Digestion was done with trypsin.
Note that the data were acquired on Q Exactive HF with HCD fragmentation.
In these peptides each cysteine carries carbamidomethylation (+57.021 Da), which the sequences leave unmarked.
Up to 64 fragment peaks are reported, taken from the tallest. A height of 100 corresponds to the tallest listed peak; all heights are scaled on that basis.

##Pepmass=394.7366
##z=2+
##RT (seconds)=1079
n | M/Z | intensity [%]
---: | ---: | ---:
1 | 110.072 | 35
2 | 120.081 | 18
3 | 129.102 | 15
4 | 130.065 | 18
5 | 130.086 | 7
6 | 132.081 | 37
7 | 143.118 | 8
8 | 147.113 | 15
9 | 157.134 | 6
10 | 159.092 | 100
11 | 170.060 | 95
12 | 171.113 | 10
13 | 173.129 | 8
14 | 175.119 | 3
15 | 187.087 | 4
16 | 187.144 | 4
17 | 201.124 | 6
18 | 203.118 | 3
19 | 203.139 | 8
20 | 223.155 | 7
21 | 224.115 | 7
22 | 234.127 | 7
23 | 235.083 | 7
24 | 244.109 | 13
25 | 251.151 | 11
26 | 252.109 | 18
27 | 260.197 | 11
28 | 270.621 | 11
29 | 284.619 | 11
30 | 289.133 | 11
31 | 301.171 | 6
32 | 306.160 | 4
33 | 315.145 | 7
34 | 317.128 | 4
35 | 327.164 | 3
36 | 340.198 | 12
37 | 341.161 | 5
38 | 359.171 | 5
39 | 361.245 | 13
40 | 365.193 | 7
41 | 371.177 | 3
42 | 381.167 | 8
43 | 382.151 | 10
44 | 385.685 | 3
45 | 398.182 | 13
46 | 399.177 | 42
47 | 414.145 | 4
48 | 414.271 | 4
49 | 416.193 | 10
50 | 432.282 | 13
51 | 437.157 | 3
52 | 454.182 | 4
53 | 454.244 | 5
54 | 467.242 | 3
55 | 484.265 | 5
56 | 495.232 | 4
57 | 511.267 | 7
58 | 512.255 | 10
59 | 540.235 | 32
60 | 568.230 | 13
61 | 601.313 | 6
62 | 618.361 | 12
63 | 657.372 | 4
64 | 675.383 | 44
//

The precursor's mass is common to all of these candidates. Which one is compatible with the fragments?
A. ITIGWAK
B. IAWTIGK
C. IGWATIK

It's C: IGWATIK. Ion matches (b and y): 2 for A, 2 for B and 7 for C.

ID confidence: 99%
Matched peaks: y1-H2O = 129.102; y1-NH3 = 130.086; a2 = 143.118; y1 = 147.113; immonium W = 159.092; b2 = 171.113; y2 = 260.197; y5-NH3^2 = 301.171; GWA internal = 315.145; WAT-H2O internal = 341.161; WAT internal = 359.171; y3 = 361.245; y4-H2O = 414.271; GWAT internal = 416.193; y4 = 432.282; b5-H2O = 511.267; y5 = 618.361; y6-H2O = 657.372; y6 = 675.383